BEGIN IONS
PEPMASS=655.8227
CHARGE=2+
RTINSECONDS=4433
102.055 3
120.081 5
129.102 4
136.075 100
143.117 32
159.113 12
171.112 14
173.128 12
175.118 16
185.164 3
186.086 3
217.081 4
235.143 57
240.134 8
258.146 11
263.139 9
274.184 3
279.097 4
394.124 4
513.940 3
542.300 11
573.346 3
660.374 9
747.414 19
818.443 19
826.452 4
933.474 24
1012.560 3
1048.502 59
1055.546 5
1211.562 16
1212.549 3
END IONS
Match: VYDDASSWLVR
Posterior probability: 99%
Modifications: none
Monoisotopic mass: 1309.6303 Da
Share of listed intensity explained: 71%
Cleavages seen: 9 of 10
Observed mass: 1309.631 Da
Residues whose order the peaks leave open: W8-L9
Identified fragments: 136.075 = imm(Y), 1048.502 = y9, 235.143 = a2, 933.474 = y8, 818.443 = y7, 747.414 = y6, 1211.562 = y10, 175.118 = y1, 263.139 = b2, 660.374 = y5, 394.124 = YDD internal, 279.097 = YD internal, 573.346 = y4, 274.184 = y2

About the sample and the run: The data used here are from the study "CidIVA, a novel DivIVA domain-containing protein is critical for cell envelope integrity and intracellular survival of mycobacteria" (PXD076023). The sample: organism: Mycobacterium smegmatis; material: cell lysate immunoprecipitate; treatment: anti-FLAG pull-down; time: 12 h growth. Peptides were generated by digestion with trypsin. Fragmentation by HCD; spectra measured on orbitrap.